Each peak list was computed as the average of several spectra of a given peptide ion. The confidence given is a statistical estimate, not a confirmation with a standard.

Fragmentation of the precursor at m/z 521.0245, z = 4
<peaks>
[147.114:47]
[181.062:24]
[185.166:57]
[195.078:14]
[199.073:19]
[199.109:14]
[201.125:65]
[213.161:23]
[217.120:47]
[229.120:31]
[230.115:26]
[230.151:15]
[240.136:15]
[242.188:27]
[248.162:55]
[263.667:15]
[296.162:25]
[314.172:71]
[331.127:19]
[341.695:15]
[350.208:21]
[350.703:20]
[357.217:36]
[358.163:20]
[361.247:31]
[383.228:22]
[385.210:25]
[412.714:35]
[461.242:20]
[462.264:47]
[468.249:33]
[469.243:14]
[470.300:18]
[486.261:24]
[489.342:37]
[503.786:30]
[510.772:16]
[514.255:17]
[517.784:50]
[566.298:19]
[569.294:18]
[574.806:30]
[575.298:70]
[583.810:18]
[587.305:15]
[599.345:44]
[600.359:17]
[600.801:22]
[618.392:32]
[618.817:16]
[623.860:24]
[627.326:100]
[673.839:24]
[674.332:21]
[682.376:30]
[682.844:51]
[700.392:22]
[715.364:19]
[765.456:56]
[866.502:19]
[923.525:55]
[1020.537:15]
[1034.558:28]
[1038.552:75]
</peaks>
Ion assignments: 147.114 -> y1 | 248.162 -> y2 | 361.247 -> y3 | 489.342 -> y4 | 618.392 -> y5 | 765.456 -> y6 | 383.228 -> y6^2 | 866.502 -> y7 | 923.525 -> y8 | 462.264 -> y8^2 | 1038.552 -> y9 | 583.810 -> y10^2 | 627.326 -> y11^2 | 461.242 -> y12^3 | 242.188 -> b2 | 357.217 -> b3 | 470.300 -> b4 | 599.345 -> b5 | 700.392 -> b6 | 350.703 -> b6^2 | 230.151 -> y2-H2O | 1020.537 -> y9-H2O | 510.772 -> y9-H2O^2 | 574.806 -> y10-H2O^2 | 575.298 -> y10-NH3^2 | 618.817 -> y11-NH3^2 | 682.844 -> y12-NH3^2 | 682.376 -> b6-H2O | 341.695 -> b6-H2O^2 | 201.125 -> DL-CO internal | 229.120 -> DL internal | 230.115 -> TQ internal | 331.127 -> SQD internal | 358.163 -> DLE internal | 486.261 -> KDLE internal | 600.359 -> b5 13C
Interpretation: LKDLETQSQDGTFEKLTK, 0.99
Mods: none | Monoisotopic mass: 2080.0688 Da | Share of listed intensity explained: 63% | Order not fixed by the main ion series: L1-K2

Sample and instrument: Species sampled: Escherichia coli. Fragmentation | HCD.